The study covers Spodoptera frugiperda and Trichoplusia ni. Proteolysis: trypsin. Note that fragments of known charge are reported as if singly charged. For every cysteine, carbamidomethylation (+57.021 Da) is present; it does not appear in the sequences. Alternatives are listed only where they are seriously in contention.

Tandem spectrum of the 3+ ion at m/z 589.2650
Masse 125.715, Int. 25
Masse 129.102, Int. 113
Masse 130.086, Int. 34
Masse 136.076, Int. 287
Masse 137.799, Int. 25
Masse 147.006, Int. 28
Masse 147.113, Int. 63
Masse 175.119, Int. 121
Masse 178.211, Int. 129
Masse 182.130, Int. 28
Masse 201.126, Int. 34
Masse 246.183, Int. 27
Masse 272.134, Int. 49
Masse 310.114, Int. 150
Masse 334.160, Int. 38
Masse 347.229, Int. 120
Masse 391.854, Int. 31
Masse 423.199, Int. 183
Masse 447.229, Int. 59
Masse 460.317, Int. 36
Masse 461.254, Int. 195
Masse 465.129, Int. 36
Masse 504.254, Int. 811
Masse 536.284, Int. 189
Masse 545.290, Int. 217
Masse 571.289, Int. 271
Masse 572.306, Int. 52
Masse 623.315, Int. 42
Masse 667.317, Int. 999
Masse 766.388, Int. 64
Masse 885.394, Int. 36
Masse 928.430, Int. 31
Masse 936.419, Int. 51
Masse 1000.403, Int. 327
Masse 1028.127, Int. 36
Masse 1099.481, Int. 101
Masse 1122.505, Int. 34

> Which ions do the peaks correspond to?
136.08 is immonium Y, 175.12 is y1, 201.13 is internal IS, 272.13 is y2-NH3, 310.11 is b3, 334.16 is y6++, 423.20 is b4, 447.23 is y4, 465.13 is internal SM(ox)DD, 504.25 is y5, 536.28 is b5, 623.32 is b6, 667.32 is y6, 766.39 is y7, 1000.40 is b9, 1099.48 is b10

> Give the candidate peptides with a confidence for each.
1) GDHIISM(ox)DDVYGGTNR	confident, 99%

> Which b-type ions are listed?
b3, b4, b5, b6, b9 and b10.